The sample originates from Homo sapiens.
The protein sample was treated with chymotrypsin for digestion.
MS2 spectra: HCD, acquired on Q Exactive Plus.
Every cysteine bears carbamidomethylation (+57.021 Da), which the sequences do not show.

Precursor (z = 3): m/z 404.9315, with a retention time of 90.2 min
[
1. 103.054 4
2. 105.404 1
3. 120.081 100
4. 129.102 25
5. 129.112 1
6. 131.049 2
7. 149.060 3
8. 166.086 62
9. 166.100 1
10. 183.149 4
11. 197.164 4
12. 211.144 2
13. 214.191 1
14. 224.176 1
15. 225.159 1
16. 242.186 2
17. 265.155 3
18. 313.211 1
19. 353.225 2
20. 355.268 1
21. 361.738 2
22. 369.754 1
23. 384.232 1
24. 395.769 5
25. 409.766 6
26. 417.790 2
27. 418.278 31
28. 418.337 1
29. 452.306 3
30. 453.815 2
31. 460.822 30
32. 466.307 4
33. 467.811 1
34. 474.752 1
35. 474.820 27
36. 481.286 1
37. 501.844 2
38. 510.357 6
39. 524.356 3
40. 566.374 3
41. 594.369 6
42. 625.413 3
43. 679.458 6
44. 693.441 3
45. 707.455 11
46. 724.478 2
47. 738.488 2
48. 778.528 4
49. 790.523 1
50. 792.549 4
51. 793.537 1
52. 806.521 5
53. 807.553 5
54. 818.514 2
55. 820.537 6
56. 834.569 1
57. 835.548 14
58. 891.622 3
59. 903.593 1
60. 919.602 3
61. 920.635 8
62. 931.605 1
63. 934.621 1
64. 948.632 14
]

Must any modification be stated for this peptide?
None.

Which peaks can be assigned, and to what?
120.081: F immonium; 129.112: R immonium; 166.086: y1; 183.149: int. PI-CO; 211.144: int. PI; 214.191: a2; 224.176: b2-H2O; 225.159: b2-NH3; 242.186: b2; 265.155: y2; 313.211: b5++; 353.225: b6-NH3++; 355.268: b3; 361.738: b6++; 384.232: int. INR; 409.766: b7-NH3++; 418.278: b7++; 466.307: b8-NH3++; 474.820: b8++; 481.286: int. INRP; 524.356: b9++; 625.413: b5; 807.553: a7; 818.514: b7-NH3; 835.548: b7; 920.635: a8; 931.605: b8-NH3; 948.632: b8

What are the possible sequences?
KLINRPIIVF (secure)

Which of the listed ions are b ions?
b2, b3, b5, b6, b7, b8 and b9.